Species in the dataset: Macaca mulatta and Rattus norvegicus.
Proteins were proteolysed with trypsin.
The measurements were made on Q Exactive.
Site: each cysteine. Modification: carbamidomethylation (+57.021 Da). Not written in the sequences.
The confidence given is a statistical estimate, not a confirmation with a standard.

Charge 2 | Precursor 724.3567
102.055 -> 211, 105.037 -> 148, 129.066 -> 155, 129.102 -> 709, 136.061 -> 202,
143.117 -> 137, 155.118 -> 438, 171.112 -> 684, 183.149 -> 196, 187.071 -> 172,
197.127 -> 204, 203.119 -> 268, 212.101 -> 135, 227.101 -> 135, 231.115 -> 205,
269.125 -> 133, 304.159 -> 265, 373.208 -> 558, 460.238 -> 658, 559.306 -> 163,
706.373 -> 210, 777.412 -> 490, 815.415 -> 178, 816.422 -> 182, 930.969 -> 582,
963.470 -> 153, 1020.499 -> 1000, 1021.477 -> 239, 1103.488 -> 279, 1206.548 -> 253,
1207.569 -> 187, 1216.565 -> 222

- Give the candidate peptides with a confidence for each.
  LGAGEGGEAFVSPEK
Confidence: very strong

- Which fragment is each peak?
  1020.499  y10
129.102  y1-H2O
171.112  b2
460.238  y4
373.208  y3
777.412  y7
1206.548  y12
102.055  imm. E
706.373  y6
187.071  GE internal
559.306  y5
129.066  GA internal
963.470  y9
143.117  a2
227.101  PE internal

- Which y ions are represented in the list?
  y3, y4, y5, y6, y7, y9, y10 and y12.